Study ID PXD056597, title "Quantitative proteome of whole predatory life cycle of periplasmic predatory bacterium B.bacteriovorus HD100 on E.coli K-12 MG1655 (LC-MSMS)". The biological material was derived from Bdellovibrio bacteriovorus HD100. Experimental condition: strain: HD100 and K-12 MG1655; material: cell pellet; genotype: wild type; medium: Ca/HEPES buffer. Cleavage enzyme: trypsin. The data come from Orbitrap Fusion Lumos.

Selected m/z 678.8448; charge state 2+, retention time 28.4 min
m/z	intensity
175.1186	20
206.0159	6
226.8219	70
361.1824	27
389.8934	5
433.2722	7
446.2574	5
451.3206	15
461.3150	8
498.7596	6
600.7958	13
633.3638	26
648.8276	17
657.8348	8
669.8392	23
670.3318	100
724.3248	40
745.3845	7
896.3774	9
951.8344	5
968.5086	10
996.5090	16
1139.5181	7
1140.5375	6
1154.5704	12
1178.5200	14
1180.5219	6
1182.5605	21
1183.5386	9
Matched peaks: 175.1186 [y1 +R]; 361.1824 [y3 +GE]; 724.3248 [y6 +SFE]; 896.3774 [y8 +GD]; 461.3150 [b1 +[TMTpro]-R]; 633.3638 [b3 +GD]; 996.5090 [b6 +SFE]; 498.7596 [b6²⁺]; 1182.5605 [b8 +GE]; 968.5086 [a6]; 1154.5704 [a8]; 669.8392 [p-H2O²⁺]; 670.3318 [p-NH3²⁺]
Top hit: [TMTpro]-RGDSFEGER (90%)
Mods: a TMTpro tag on the N-terminus
Theoretical neutral mass: 1355.6754 Da
Mass error: -0.3 ppm
Intensity explained: 61%
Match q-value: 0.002
Neutral mass: 1355.675 Da
Order not shown by the fragments: G2-D3, S4-E6, G7-E8